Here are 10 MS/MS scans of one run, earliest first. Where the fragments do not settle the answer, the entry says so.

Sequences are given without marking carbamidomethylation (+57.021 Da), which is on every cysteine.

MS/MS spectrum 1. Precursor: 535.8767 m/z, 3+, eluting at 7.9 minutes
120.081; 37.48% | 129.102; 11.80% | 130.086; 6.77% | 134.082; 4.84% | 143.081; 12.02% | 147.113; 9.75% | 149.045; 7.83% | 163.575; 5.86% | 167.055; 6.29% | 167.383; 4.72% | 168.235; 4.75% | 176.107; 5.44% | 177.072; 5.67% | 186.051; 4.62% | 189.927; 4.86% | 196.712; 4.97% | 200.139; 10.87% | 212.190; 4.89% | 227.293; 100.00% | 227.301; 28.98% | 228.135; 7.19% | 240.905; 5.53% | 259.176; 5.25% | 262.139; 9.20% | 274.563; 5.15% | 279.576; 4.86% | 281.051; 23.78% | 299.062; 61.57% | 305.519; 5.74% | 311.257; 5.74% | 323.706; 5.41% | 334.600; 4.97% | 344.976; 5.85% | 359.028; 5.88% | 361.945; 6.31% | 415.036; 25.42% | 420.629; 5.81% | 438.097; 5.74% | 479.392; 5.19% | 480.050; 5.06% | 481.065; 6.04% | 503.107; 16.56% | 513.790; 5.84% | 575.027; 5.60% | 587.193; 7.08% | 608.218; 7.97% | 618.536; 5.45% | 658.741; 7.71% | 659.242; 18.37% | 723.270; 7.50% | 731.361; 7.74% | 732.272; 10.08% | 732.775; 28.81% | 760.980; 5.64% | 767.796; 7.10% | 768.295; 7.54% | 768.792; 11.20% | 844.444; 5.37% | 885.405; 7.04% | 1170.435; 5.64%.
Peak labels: no assignments
Potential peptides: not identified

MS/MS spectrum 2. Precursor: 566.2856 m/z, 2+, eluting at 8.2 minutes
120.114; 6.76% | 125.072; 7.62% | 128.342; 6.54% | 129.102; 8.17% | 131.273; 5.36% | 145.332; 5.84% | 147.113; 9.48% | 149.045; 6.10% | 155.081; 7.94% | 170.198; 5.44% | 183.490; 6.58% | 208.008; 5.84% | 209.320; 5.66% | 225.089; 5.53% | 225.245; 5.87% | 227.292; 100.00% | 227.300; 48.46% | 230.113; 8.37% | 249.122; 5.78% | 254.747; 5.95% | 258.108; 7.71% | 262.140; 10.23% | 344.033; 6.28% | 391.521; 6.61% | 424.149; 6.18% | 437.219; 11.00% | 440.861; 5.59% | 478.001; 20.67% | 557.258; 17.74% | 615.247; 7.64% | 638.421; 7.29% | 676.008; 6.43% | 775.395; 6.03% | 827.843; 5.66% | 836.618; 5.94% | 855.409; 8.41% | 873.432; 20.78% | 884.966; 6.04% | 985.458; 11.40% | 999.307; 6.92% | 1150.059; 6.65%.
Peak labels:
- 147.113: y1 +K
- 262.140: y2 +D
- 775.395: y6
- 258.108: b3 +AGE
- 985.458: b9
- 129.102: y1-H2O
- 230.113: a3
Potential peptides:
#1 AGEVERDLDK, more likely than not

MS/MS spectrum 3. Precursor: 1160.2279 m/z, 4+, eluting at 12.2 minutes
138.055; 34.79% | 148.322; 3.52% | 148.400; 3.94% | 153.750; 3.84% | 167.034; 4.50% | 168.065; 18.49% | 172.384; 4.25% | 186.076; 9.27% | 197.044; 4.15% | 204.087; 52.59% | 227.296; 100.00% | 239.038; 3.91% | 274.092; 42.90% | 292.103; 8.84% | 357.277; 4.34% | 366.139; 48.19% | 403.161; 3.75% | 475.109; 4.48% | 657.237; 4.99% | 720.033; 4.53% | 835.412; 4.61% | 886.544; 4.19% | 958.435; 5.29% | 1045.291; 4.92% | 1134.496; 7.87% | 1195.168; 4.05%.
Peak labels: no assignments
Potential peptides: no confident match

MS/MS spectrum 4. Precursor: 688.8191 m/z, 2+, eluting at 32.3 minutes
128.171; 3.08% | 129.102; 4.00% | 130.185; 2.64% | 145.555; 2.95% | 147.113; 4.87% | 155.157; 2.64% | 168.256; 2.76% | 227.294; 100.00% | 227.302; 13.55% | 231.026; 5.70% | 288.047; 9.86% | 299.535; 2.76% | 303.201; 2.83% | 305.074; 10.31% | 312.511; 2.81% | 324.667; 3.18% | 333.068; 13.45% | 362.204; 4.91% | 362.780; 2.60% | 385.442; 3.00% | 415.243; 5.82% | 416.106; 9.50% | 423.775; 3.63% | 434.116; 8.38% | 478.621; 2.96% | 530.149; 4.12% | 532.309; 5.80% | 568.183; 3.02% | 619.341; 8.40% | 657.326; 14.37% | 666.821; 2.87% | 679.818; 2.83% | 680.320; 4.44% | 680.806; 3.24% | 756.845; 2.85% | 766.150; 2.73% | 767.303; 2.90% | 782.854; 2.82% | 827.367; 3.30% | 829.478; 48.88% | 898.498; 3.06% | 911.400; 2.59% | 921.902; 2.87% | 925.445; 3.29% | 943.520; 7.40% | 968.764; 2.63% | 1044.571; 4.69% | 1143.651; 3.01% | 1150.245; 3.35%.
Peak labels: no assignments
Potential peptides: unknown

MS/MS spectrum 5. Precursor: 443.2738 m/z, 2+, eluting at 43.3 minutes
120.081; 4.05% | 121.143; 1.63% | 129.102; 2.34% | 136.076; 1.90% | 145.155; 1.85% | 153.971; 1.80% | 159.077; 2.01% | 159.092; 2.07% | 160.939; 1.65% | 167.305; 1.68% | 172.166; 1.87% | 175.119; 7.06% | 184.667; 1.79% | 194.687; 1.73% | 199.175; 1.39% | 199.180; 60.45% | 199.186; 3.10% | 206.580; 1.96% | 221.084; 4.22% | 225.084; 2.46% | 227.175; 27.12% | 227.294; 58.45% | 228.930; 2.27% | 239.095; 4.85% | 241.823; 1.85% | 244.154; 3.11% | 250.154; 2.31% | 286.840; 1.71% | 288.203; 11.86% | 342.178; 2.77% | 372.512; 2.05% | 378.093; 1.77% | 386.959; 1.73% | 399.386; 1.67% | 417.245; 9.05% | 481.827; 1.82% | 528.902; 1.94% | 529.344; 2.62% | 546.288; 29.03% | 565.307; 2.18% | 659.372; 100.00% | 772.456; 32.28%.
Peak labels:
- 175.119: y1 +R
- 288.203: y2 +L
- 417.245: y3 +E
- 546.288: y4 +E
- 659.372: y5 +I
- 772.456: y6 +L
- 227.175: b2 +IL
- 199.180: a2
Potential peptides:
#1 ILIEELR, highly likely
#2 LILEELR, less likely
Matched intensity: 68%

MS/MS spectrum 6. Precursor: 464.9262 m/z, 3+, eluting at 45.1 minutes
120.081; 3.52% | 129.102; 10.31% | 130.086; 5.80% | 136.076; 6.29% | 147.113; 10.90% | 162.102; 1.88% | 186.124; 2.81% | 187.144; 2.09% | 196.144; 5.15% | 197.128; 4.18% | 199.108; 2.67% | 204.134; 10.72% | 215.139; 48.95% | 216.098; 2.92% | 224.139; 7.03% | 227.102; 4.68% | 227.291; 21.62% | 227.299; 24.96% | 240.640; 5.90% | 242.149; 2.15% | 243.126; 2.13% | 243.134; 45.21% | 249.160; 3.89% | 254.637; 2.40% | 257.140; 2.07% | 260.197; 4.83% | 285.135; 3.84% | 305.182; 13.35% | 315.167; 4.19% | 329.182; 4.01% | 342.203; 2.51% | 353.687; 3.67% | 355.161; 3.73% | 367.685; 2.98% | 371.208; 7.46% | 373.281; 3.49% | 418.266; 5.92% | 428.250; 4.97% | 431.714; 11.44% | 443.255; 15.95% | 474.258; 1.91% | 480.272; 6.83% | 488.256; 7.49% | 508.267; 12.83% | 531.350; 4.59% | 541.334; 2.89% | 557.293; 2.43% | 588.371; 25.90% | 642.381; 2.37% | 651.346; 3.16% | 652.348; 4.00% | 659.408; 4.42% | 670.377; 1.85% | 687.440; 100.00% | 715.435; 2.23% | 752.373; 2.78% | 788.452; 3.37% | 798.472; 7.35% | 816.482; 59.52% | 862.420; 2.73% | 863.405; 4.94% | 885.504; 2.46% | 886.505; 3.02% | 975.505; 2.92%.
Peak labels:
- 147.113: y1 +K
- 204.134: y2 +G
- 305.182: y3 +T
- 418.266: y4 +L
- 975.505: b8
- 488.256: b8++
- 129.102: y1-H2O
- 130.086: y1-NH3
- 186.124: y2-H2O
- 120.081: b2-H2O++
Potential peptides:
#1 KQCTRVTTLTGK, highly likely
Matched intensity: 12%
Likely also present: IEVSQLLK [z=2] - b2 243.134, y2 260.197, b3 342.203, y3 373.281, b5 557.293, y5 588.371, b6 670.377, y6 687.440, y7 816.482

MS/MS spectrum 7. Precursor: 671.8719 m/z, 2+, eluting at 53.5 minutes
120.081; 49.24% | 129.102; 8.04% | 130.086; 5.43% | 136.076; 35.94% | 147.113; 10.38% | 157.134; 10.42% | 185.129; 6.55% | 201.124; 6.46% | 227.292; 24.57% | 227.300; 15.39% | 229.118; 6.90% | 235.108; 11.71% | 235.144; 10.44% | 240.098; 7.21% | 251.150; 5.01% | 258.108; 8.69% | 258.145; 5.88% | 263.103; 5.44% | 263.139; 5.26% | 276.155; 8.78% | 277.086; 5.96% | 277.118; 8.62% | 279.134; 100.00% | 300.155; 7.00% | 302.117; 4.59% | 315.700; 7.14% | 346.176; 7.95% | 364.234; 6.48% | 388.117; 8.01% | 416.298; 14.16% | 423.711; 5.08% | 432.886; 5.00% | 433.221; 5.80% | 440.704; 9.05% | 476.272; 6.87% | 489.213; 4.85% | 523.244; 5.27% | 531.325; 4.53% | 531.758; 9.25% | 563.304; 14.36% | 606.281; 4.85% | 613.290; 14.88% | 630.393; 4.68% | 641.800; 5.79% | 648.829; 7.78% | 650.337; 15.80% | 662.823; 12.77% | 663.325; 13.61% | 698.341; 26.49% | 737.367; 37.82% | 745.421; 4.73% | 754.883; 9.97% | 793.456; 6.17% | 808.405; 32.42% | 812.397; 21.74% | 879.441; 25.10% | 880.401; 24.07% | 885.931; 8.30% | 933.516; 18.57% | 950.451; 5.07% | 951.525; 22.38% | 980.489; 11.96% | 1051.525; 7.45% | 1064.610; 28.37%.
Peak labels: no assignments
Potential peptides: not identified

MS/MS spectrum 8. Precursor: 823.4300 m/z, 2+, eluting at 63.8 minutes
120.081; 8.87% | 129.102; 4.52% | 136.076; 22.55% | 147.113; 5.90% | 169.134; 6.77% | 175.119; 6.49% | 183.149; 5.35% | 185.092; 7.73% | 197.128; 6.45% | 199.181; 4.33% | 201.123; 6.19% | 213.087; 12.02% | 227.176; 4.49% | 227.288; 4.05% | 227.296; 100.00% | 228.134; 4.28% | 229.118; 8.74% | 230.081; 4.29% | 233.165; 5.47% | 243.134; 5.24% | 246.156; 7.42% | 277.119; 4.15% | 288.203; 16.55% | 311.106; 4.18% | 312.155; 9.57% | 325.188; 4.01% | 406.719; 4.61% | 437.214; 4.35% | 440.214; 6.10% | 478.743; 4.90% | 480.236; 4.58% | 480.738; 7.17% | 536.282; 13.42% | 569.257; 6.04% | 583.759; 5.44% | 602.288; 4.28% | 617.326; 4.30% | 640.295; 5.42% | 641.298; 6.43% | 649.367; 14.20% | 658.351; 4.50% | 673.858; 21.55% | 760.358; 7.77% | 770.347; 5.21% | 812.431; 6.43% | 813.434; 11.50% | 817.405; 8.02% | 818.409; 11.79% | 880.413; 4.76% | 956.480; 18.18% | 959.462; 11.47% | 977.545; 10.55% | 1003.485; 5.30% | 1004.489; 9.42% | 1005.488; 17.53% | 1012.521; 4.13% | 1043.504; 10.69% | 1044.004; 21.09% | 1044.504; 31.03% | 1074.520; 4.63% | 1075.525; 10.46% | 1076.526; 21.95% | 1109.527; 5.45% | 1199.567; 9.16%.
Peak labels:
- 147.113: y1 +K
- 977.545: y8
- 673.858: y12++
- 229.118: b2 +DL
- 129.102: y1-H2O
- 201.123: a2
- 120.081: imm(F)
- 136.076: imm(Y)
Potential peptides:
#1 DLAPGTNPPFLVYNK, about even

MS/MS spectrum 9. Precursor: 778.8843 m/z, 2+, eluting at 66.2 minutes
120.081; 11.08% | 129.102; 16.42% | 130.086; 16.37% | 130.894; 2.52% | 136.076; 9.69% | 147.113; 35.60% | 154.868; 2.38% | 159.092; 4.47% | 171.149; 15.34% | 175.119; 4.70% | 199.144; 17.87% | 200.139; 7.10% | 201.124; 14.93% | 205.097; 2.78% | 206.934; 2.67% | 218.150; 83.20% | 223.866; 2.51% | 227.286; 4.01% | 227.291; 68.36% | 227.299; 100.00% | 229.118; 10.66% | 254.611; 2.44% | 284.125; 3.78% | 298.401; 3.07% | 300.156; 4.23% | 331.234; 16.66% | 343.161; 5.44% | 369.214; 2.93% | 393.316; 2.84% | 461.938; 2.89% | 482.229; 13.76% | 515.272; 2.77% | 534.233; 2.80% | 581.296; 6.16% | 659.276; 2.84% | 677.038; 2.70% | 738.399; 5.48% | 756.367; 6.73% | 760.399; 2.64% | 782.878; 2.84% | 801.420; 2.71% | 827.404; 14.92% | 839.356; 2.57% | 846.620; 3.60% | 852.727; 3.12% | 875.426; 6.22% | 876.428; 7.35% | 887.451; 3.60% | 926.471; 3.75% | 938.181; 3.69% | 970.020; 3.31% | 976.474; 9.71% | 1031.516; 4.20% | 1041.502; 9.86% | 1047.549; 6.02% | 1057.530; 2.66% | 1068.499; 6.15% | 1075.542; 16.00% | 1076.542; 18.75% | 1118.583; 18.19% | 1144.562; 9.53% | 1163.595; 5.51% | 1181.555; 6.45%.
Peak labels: no assignments
Potential peptides: unknown

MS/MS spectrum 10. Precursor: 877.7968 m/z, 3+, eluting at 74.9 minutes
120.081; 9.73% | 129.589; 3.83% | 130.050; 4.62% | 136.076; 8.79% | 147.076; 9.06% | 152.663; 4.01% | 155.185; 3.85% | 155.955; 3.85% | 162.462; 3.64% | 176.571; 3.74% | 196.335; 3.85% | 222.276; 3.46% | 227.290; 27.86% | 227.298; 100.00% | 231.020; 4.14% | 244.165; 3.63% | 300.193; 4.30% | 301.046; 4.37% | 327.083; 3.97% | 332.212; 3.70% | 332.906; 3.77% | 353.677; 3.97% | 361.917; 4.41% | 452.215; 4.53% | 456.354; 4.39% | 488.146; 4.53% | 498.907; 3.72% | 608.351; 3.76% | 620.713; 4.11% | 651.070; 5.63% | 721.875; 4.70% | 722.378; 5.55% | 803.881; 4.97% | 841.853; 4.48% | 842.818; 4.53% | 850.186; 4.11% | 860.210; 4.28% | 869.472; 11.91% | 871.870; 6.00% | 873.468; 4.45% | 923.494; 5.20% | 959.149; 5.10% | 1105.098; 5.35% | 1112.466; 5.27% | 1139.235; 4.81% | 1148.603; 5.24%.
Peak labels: no assignments
Potential peptides: unassigned

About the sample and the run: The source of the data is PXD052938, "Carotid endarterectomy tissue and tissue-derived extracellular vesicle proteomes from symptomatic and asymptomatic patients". The sample was sourced from Homo sapiens. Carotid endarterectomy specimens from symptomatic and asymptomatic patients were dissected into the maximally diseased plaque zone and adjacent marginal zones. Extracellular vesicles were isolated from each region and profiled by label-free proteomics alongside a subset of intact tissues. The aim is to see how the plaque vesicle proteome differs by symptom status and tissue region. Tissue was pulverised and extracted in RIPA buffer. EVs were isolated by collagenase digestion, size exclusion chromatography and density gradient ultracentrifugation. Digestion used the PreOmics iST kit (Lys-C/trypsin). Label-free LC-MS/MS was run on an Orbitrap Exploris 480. Protease for the digest: trypsin. The instrument was Orbitrap Exploris 480, and the fragmentation method was HCD.